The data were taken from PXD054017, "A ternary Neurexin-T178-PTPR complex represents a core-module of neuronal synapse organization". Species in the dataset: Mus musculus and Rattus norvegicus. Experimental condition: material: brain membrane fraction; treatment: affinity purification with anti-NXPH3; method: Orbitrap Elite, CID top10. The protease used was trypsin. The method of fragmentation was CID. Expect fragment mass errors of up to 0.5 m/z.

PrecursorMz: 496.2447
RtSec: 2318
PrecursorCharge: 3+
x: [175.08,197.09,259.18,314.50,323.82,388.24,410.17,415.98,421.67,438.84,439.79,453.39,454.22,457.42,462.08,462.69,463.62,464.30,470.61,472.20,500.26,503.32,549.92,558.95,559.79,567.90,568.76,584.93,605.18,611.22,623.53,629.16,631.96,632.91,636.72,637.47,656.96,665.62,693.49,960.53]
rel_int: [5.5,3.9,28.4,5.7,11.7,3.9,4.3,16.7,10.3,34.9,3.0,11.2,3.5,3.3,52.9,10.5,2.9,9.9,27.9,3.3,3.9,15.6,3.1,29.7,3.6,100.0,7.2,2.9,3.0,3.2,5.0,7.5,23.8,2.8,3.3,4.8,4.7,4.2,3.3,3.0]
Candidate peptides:
1. (pyro)-QIKEETEEWRR (strong)
Formula: C64H99N19O22
Calculated monoisotopic mass: 1485.7212 Da
Intensity explained: 62%
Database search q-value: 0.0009
Residues the ladder does not order: Q1-I2, E8-R10
Peak identities: 567.90 y8++, 438.84 y6++, 558.95 y8-H2O++, 259.18 y3++ or y5+++, 631.96 y9++, 503.32 y7++, 323.82 y4++, 453.39 y10-H2O+++, 421.67 b7++ or y9+++, 464.30 b4-H2O, 175.08 y1, 656.96 b10++, 197.09 a2, 500.26 y3-NH3, 388.24 y5++, 611.22 b5